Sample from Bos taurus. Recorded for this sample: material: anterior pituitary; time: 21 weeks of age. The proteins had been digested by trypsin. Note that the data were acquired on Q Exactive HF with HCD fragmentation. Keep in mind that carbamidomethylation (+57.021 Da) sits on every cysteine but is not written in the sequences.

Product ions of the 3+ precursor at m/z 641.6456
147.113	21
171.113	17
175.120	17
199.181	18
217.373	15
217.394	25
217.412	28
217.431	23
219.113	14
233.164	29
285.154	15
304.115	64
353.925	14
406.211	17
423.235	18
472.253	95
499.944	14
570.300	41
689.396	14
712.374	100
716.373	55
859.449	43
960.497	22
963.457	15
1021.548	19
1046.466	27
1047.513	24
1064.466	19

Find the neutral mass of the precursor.
It is 1921.915 Da, since (m/z − 1.00728) × 3 gives that value.

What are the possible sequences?
DRTVPFCSTFAAFFTR (99%)

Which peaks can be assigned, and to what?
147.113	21 none
171.113	17 none
175.120	17 y1
199.181	18 none
217.373	15 none
217.394	25 none
217.412	28 none
217.431	23 none
219.113	14 int FA
233.164	29 none
285.154	15 b5(2+)
304.115	64 none
353.925	14 none
406.211	17 y3-NH3
423.235	18 y3
472.253	95 b4
499.944	14 none
570.300	41 y4
689.396	14 none
712.374	100 y6
716.373	55 b6
859.449	43 y7
960.497	22 y8
963.457	15 none
1021.548	19 none
1046.466	27 b9-H2O
1047.513	24 y9
1064.466	19 b9

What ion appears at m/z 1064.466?
m/z 1064.466 is b9: the first 9 residues (DRTVPFCST), charge 1+.

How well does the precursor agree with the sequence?
The m/z calculates to 641.6454, so the error is +0.2 ppm.

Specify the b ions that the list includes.
b4, b5, b6 and b9.

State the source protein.
Transketolase (TKT, Q6B855), residues 380 to 395.